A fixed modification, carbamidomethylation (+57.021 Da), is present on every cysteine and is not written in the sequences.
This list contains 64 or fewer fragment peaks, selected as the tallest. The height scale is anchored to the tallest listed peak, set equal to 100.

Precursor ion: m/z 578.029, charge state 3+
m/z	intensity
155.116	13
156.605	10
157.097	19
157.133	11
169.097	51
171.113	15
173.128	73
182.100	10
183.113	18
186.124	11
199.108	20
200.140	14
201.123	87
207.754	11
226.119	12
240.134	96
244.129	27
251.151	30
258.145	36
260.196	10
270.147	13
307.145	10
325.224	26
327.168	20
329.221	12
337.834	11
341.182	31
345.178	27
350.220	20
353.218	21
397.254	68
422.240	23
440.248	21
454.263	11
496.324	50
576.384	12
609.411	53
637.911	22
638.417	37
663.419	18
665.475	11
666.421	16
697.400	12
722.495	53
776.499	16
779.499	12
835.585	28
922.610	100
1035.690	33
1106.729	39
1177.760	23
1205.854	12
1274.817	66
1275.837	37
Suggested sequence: ISGVTPAAISLLLVHLK, firm
Calculated mass: 1731.0658 Da
Backbone bonds with an ion: 13 of 16
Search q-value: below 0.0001
Protein match: tRNA uridine 5-carboxymethylaminomethyl modification enzyme MnmG (mnmG, Q1LHJ8)
Protein's organism: Cupriavidus metallidurans
Observed mass: 1731.065 Da
Fragment assignments:
* 922.610 = y(8)
* 240.134 = b(3)-H2O
* 201.123 = b(2)
* 173.128 = a(2)
* 397.254 = y(3)
* 1274.817 = y(12)
* 722.495 = y(6)
* 609.411 = y(5)
* 169.097 = internal-PA
* 496.324 = y(4)
* 1106.729 = y(10)
* 258.145 = b(3)
* 1035.690 = y(9)
* 341.182 = internal-TPAA
* 251.151 = internal-HL
* 835.585 = y(7)
* 345.178 = internal-SGVT
* 244.129 = internal-SGV
* 1177.760 = y(11)
* 637.911 = y(12)++
* 440.248 = b(5)-H2O
* 353.218 = internal-PAAI
* 350.220 = internal-LVH
* 199.108 = internal-TP
* 157.097 = internal-GV
* 183.113 = b(2)-H2O
* 171.113 = internal-TP-CO
* 270.147 = internal-TPA
* 226.119 = internal-SGV-H2O
* 260.196 = y(2)

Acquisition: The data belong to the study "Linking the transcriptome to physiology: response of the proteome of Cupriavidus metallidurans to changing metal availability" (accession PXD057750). This sample is of Cupriavidus metallidurans CH34 origin. Sample conditions: medium: Tris-buffered mineral salt medium with sodium gluconate. Protease used: trypsin. Fragmentation by HCD; spectra measured on Orbitrap Exploris 480.